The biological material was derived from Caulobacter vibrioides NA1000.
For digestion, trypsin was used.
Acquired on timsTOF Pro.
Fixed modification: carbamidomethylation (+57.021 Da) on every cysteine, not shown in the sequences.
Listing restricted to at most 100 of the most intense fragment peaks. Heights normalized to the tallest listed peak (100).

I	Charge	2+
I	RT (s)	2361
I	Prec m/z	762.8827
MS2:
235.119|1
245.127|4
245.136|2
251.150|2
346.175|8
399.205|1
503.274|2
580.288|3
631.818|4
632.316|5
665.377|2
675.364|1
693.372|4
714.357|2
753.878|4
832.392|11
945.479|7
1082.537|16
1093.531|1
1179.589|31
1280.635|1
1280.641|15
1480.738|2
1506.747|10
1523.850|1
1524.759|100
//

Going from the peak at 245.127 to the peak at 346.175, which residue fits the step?
The spacing of 101.048 matches threonine (T), whose residue mass is 101.048.

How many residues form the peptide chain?
Number of residues: 13.

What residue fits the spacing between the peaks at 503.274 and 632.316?
Delta = 129.042; match: glutamate (E) (residue mass 129.043).

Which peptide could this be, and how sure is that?
1) PFTPHLAEEAWAR | 0.99

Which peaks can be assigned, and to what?
mz,ion
1524.759,parent
1179.589,y10
1082.537,y9
832.392,y7
346.175,b3
945.479,y8
632.316,y5
753.878,parent-H2O^2
245.127,b2
693.372,b6
631.818,y11-H2O^2
580.288,b5
503.274,y4
714.357,y12^2
665.377,a6
251.150,int. HL
235.119,int. PH
675.364,b6-H2O
1093.531,b10
1280.635,y11

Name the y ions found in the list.
y4, y5, y7, y8, y9, y10, y11 and y12.

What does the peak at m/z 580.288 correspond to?
m/z: 580.288 | Ion: b5 | Description: the first 5 residues (PFTPH), charge 1+